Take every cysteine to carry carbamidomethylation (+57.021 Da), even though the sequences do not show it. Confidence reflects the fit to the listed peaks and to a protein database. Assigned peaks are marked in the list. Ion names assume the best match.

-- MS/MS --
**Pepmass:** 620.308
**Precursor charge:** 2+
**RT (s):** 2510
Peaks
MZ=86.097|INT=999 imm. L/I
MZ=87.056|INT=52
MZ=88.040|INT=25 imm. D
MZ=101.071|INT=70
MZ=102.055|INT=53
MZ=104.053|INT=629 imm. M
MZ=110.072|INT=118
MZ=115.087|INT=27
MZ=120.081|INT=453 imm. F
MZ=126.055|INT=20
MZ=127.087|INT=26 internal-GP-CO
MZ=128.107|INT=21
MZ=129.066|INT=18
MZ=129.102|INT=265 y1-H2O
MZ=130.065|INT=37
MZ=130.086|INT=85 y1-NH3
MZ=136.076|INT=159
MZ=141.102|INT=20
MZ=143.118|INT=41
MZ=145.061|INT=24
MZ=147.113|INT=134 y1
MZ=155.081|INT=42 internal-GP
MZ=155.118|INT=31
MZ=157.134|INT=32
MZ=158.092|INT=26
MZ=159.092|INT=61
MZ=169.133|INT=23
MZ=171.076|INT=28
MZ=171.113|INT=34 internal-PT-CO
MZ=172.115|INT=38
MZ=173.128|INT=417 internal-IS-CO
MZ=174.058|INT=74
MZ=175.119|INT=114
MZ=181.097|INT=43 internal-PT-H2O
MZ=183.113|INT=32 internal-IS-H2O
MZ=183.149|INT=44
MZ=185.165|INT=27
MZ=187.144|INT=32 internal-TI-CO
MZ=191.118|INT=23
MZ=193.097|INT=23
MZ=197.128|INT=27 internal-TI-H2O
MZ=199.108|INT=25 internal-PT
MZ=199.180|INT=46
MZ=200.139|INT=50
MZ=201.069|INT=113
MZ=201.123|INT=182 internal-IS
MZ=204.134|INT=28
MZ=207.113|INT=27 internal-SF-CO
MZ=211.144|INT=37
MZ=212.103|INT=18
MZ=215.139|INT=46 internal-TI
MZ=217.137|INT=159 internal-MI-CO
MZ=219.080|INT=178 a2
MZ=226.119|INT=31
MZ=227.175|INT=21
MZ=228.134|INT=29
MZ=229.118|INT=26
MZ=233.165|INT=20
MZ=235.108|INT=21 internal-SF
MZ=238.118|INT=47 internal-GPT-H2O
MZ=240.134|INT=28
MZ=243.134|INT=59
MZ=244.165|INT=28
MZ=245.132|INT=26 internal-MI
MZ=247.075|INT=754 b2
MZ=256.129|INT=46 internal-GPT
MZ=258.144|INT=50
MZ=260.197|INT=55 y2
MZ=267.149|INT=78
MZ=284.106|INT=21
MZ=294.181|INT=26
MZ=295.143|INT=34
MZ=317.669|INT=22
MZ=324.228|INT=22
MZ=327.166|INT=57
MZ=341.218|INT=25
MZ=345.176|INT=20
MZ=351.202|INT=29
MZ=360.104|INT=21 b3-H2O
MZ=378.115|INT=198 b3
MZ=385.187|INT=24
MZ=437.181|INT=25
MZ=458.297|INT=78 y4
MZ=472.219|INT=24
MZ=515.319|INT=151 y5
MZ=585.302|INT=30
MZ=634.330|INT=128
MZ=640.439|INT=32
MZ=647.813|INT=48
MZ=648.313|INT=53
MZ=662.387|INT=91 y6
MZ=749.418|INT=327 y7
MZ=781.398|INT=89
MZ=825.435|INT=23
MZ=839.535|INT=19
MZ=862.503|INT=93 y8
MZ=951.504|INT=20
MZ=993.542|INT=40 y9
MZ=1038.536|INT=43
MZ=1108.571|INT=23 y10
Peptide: MDMISFGPTIK
Conf.: confident
Molecular formula: C55H90N12O16S2
Monoisotopic mass: 1238.6039 Da
Matched intensity: 68%
Backbone bonds with an ion: 9 of 10
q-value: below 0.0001
Protein's organism: Aliivibrio salmonicida
Observed mass: 1238.601 Da
Order not fixed by the main ion series: P8-T9

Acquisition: Sample species: Aliivibrio salmonicida LFI1238. The sample: strain: LFI1238; medium: minimal medium with 1% beta-chitin as sole carbon source; time: mid-exponential phase. Proteins were subjected to digestion with trypsin. Instrument: Q Exactive; fragmentation: HCD.